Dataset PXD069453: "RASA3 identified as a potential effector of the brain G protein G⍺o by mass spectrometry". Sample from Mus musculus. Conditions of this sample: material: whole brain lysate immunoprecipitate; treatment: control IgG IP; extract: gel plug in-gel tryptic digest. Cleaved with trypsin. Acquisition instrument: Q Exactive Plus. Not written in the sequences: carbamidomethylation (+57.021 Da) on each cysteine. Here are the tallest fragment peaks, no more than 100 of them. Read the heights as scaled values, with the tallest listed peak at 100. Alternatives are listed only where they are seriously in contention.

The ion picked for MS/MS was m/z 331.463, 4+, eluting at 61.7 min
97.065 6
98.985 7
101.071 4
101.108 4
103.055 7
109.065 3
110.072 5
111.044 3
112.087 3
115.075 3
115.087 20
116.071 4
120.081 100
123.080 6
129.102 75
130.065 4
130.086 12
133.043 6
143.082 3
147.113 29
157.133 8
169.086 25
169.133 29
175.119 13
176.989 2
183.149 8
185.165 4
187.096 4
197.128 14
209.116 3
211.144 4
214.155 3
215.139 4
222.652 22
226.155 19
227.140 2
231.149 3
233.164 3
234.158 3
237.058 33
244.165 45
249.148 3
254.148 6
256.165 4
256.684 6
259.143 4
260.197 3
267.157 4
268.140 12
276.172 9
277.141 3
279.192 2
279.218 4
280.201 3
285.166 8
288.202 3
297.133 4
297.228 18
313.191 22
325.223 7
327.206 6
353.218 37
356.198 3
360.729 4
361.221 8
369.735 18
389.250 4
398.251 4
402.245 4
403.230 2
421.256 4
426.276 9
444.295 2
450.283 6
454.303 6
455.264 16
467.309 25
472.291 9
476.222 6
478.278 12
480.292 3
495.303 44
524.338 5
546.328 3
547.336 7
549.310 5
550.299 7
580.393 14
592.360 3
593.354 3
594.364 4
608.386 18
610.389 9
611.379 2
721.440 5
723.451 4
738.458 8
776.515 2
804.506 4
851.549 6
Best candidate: FKPVIQRPLPK (prob. 99%)
PTMs: none | Molecular formula: C64H107N17O13 | Intensity explained: 46% | Backbone bonds with an ion: 6 of 10 | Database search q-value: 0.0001 | Source protein: Protein cordon-bleu (Cobl, Q5NBX1) | Location: 1171-1181 | Protein's organism: Mus musculus | Precursor neutral mass: 1321.823 Da | Order not shown by the fragments: F1-K2, P3-V4, Q6-R7, P8-L9
Fragment matches: imm. Q at 101.07; imm. K at 101.11; imm. R-NH3 at 112.09; imm. F at 120.08; y1-H2O at 129.10; y1-NH3 at 130.09; y1 at 147.11; y2-H2O at 226.16; y2-NH3 at 227.14; y2 at 244.17; b2-NH3 at 259.14; b2 at 276.17; internal KPV at 325.22; precursor-NH3++++ at 327.21; b3-NH3 at 356.20; y6-NH3++ at 361.22; y6++ at 369.74; internal IQR at 398.25; y7++ at 426.28; a4 at 444.30; y4 at 454.30; b4-NH3 at 455.26; b4 at 472.29; internal IQRP at 495.30; y9++ at 524.34; y6-NH3 at 721.44; y6 at 738.46; y7 at 851.55